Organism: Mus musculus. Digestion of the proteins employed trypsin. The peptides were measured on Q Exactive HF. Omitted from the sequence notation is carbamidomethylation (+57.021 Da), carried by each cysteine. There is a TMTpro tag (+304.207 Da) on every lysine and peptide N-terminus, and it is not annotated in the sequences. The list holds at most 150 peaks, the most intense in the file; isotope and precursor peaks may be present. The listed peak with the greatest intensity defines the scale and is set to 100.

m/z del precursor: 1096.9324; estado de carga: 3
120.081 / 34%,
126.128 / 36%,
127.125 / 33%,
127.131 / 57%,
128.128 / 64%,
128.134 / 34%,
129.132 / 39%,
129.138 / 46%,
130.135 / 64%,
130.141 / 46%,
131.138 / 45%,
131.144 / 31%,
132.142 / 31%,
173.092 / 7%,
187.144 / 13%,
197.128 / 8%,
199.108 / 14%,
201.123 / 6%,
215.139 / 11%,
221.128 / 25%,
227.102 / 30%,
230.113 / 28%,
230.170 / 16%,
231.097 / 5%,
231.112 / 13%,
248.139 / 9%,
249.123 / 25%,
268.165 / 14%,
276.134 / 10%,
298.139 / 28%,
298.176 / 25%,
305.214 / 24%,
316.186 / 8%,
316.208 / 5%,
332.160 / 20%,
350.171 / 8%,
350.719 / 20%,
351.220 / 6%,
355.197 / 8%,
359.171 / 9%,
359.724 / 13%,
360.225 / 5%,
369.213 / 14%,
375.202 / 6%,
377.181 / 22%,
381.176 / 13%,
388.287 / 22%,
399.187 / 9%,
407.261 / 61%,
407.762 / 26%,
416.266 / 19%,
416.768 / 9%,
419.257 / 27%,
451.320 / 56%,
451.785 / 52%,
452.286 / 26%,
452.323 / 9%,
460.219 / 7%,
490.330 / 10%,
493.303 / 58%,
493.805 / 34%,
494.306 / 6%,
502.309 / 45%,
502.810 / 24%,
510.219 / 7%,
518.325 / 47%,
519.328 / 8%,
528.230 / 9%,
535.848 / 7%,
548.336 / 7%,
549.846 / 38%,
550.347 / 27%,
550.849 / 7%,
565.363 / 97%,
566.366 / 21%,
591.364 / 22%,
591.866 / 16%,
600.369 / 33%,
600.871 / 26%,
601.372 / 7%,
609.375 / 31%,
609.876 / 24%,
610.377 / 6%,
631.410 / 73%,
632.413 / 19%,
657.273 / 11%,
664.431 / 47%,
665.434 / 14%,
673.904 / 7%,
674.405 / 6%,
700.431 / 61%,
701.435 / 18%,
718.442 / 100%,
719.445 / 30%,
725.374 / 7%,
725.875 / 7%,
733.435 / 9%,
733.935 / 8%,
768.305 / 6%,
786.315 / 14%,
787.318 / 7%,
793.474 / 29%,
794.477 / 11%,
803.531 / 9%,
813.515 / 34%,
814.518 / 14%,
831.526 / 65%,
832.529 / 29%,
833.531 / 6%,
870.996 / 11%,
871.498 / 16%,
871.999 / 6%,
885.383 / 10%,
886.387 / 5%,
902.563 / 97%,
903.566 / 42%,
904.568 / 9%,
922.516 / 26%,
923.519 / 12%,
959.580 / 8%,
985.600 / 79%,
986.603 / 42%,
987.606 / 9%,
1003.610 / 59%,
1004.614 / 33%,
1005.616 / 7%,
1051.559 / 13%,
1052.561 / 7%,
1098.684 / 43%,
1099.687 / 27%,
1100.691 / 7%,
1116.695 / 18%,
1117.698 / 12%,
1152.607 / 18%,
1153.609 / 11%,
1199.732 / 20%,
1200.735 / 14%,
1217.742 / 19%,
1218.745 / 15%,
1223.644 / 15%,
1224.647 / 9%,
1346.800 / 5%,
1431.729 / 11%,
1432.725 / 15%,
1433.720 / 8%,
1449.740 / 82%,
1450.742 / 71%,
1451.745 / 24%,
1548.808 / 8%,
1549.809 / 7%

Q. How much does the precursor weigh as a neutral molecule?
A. Mass (neutral) 3287.775 Da, computed as (m/z − 1.00728) × 3.

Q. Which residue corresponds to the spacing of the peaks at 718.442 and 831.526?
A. The residue matching the gap of 113.084 is leucine or isoleucine (L/I), residue mass 113.084.

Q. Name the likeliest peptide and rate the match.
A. NVLSIATITFTQFVPEATEEEVNK
Assignment confidence: 99%

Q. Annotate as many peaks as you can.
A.
| m/z | ion |
|---|---|
| 120.081 | immonium F |
| 126.128 | reporter |
| 127.125 | reporter |
| 127.131 | reporter |
| 128.128 | reporter |
| 128.134 | reporter |
| 129.132 | reporter |
| 129.138 | reporter |
| 130.135 | reporter |
| 130.141 | reporter |
| 131.138 | reporter |
| 131.144 | reporter |
| 132.142 | reporter |
| 173.092 | internal-AT |
| 187.144 | internal-TI-CO |
| 197.128 | internal-VP |
| 199.108 | internal-PE-CO |
| 201.123 | internal-LS |
| 215.139 | internal-TI |
| 221.128 | internal-TF-CO |
| 227.102 | internal-PE |
| 230.113 | internal-TQ |
| 231.097 | internal-TE |
| 231.112 | internal-TF-H2O |
| 248.139 | internal-QF-CO |
| 249.123 | internal-TF |
| 276.134 | internal-QF |
| 298.139 | internal-PEA |
| 298.176 | internal-TIT-H2O |
| 305.214 | cleaved tag |
| 316.186 | internal-TIT |
| 332.160 | internal-TFT-H2O |
| 350.171 | internal-TFT |
| 359.171 | internal-FTQ-H2O |
| 375.202 | internal-QFV |
| 377.181 | internal-FTQ |
| 399.187 | internal-PEAT |
| 419.257 | b1 |
| 451.320 | y1 |
| 452.323 | y1 M+1 |
| 490.330 | a2 |
| 518.325 | b2 |
| 519.328 | b2 M+1 |
| 528.230 | internal-PEATE |
| 548.336 | y2-NH3 |
| 565.363 | y2 |
| 566.366 | y2 M+1 |
| 631.410 | b3 |
| 632.413 | b3 M+1 |
| 657.273 | internal-PEATEE |
| 664.431 | y3 |
| 665.434 | y3 M+1 |
| 700.431 | b4-H2O |
| 701.435 | b4-H2O M+1 |
| 718.442 | b4 |
| 719.445 | b4 M+1 |
| 725.374 | y10^2 |
| 725.875 | y10^2 M+1 |
| 793.474 | y4 |
| 794.477 | y4 M+1 |
| 803.531 | a5 |
| 813.515 | b5-H2O |
| 814.518 | b5-H2O M+1 |
| 831.526 | b5 |
| 832.529 | b5 M+1 |
| 833.531 | b5 M+2 |
| 902.563 | b6 |
| 903.566 | b6 M+1 |
| 904.568 | b6 M+2 |
| 922.516 | y5 |
| 923.519 | y5 M+1 |
| 985.600 | b7-H2O |
| 986.603 | b7-H2O M+1 |
| 987.606 | b7-H2O M+2 |
| 1003.610 | b7 |
| 1004.614 | b7 M+1 |
| 1005.616 | b7 M+2 |
| 1051.559 | y6 |
| 1052.561 | y6 M+1 |
| 1098.684 | b8-H2O |
| 1099.687 | b8-H2O M+1 |
| 1100.691 | b8-H2O M+2 |
| 1116.695 | b8 |
| 1117.698 | b8 M+1 |
| 1152.607 | y7 |
| 1153.609 | y7 M+1 |
| 1199.732 | b9-H2O |
| 1200.735 | b9-H2O M+1 |
| 1217.742 | b9 |
| 1218.745 | b9 M+1 |
| 1223.644 | y8 |
| 1224.647 | y8 M+1 |
| 1346.800 | b10-H2O |
| 1431.729 | y10-H2O |
| 1432.725 | y10-NH3 |
| 1433.720 | y10-NH3 M+1 |
| 1449.740 | y10 |
| 1450.742 | y10 M+1 |
| 1451.745 | y10 M+2 |
| 1548.808 | y11 |
| 1549.809 | y11 M+1 |

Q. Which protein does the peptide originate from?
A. Alpha-fetoprotein (Afp, P02772), residues 42 to 65.

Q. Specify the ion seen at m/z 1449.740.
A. The annotation at m/z 1449.740 is y10, which stands for the last 10 residues (PEATEEEVNK), charge 1+.